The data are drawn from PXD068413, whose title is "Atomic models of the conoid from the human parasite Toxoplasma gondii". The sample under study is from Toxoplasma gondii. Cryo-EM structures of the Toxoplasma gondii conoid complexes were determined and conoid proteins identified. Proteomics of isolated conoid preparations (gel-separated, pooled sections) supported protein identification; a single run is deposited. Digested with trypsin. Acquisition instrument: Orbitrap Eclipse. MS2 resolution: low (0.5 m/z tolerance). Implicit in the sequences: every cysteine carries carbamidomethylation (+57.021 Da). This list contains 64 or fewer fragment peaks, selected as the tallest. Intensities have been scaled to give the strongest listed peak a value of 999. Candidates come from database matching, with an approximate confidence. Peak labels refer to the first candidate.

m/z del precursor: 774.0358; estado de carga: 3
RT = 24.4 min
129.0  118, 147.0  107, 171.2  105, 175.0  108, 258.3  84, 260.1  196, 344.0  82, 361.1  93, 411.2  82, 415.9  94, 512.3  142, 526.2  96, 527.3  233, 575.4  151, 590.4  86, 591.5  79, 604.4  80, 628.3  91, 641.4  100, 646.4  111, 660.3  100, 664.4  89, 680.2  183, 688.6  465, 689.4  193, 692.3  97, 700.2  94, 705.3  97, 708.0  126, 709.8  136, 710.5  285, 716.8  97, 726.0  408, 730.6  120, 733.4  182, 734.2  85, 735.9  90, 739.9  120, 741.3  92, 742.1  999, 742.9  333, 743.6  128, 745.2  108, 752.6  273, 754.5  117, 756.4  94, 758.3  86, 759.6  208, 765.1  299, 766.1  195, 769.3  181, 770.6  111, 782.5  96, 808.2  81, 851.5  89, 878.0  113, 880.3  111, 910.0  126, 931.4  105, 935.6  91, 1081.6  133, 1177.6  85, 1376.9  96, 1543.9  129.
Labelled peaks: 175.0 y_1; 527.3 y_5; 664.4 y_6; 512.3 y_9++; 590.4 y_11++; 688.6 y_13++; 1543.9 y_15; 808.2 y_16++; 851.5 y_17++; 880.3 y_18++; 741.3 y_22+++; 260.1 b_2; 646.4 y_6-H2O
Candidates:
#1 VCSSQGSAPAPVVGCQAHPAPSR (firm, 99%)
PTMs: only the fixed ones; Calculated mass: 2319.0848 Da; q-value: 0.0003; Neutral mass: 2319.086 Da